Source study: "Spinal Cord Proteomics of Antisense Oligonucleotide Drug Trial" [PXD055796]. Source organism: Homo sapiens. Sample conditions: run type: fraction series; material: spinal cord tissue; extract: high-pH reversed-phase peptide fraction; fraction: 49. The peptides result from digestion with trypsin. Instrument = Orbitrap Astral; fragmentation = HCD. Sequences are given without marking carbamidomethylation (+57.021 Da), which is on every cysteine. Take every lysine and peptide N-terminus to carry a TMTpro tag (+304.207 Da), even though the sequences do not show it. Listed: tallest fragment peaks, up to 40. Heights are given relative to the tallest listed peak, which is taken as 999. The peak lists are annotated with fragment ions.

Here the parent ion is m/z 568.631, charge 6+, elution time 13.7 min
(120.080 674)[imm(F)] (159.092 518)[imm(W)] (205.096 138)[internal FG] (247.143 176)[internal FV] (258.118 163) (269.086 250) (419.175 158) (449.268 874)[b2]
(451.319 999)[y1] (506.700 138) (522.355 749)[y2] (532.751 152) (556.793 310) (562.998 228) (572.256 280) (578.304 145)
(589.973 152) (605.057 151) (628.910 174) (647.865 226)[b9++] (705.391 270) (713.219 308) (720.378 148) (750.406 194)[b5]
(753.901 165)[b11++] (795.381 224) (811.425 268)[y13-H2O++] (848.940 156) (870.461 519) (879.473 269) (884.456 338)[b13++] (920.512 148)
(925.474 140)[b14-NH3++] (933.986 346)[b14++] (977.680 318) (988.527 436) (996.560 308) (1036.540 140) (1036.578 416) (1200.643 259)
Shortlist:
1) SGPFGQIFRPDNFVFGQSGAGNNWAK, 0.90
Formula: C144[13C]14H230N38[15N]4O42 | Calculated monoisotopic mass: 3405.7504 Da | Explained intensity: 48% | Backbone bonds with an ion: 8 of 25 | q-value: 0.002 | Order taken from the database: S1-G2, P3-G5, Q6-R9, P10-D11, N12-F13, F15-W24